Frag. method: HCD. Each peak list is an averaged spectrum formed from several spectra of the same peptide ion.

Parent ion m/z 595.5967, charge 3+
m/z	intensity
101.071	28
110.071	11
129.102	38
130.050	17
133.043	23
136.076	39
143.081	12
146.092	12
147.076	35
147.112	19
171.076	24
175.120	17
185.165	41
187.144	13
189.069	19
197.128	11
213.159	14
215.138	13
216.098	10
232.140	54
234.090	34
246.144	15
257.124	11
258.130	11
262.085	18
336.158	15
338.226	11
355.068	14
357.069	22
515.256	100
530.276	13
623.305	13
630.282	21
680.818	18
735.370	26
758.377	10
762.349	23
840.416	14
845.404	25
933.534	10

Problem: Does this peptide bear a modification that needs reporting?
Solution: Yes. Mods: carbamidomethylation on C1.

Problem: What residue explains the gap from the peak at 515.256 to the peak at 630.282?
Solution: Gap 115.026: aspartate (D), residue mass 115.027.

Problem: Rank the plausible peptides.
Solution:
1. C[Carbamidomethyl]TYDADTLSKDPADGR (prob. 99%)

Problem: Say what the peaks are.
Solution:
515.256 → y(5)
232.140 → y(2)
136.076 → Imm-Y
234.090 → a(2)
845.404 → y(8)
133.043 → a(1)
762.349 → y(14)^2
630.282 → y(6)
262.085 → b(2)
680.818 → y(13)^2
175.120 → y(1)
530.276 → y(10)^2
215.138 → int(TL)
623.305 → y(12)^2
187.144 → int(TL-CO)
258.130 → y(5)^2
197.128 → int(TL-H2O)
758.377 → y(7)

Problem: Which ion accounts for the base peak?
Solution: Identity of m/z 515.256: y(5) - the last 5 residues (PADGR), charge 1+.

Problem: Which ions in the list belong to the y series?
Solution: y1, y2, y5, y6, y7, y8, y10, y12, y13 and y14.

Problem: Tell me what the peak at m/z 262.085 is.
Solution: Ion b(2) is the peak at m/z 262.085: the first 2 residues (CT), charge 1+.

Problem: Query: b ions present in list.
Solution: b2.